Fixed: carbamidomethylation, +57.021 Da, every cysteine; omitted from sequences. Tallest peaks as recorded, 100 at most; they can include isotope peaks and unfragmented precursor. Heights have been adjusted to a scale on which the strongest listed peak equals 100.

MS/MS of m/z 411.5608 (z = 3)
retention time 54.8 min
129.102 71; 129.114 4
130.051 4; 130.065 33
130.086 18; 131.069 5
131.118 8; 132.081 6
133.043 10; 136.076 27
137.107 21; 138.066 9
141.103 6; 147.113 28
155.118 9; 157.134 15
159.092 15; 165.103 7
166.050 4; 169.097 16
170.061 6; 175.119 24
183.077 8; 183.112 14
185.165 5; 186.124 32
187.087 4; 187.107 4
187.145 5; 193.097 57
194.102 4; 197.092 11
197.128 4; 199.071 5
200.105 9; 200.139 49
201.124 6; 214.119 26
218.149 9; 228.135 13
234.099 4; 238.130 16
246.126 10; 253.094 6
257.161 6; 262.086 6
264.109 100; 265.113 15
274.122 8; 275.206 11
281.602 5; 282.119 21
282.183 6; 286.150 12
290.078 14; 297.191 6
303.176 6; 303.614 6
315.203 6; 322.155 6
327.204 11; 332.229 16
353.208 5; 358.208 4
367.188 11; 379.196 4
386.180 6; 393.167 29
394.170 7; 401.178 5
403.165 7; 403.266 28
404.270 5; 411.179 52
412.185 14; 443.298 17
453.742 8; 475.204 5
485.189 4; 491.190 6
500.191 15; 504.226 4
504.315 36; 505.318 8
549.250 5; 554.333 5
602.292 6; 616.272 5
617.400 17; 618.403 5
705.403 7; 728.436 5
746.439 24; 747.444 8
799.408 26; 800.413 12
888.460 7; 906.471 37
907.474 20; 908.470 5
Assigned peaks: 147.113 is y1+ +K | 275.206 is y2+ +K | 332.229 is y3+ +G | 403.266 is y4+ +A | 504.315 is y5+ +T | 617.400 is y6+ +L | 746.439 is y7+ +E | 906.471 is y8+ +C | 453.742 is y8++ | 214.119 is b2+ +VN | 327.204 is b3+ +I | 616.272 is b5+ +CE | 129.102 is y1-H2O+ | 130.086 is y1-NH3+ | 315.203 is y3-NH3+ | 728.436 is y7-H2O+ | 888.460 is y8-H2O+ | 197.092 is b2-NH3+ | 186.124 is a2+ | 257.161 is int AGK | 358.208 is int TAGK | 403.165 is int ICE | 133.043 is imm(C(cam)) | 404.270 is y4+ isotope | 505.318 is y5+ isotope | 618.403 is y6+ isotope | 747.444 is y7+ isotope | 907.474 is y8+ isotope | 908.470 is y8+ 2nd isotope
Sequence: VNICELTAGKK [99%]
Elemental formula: C52H93N15O17S; Calculated monoisotopic mass: 1231.6595 Da; Bond coverage: 9 of 10; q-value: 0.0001; Source protein: Peroxiredoxin-5 (732921, Q1HQ45); Precursor neutral mass: 1231.661 Da

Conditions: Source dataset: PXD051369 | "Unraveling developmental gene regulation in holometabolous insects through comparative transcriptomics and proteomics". Sample origin: Bombyx mori. The sample: material: whole animal; time: egg, freshly laid (white); stage: egg. Cleaved with trypsin. The spectra come from Orbitrap Exploris 480, and fragmentation was by HCD.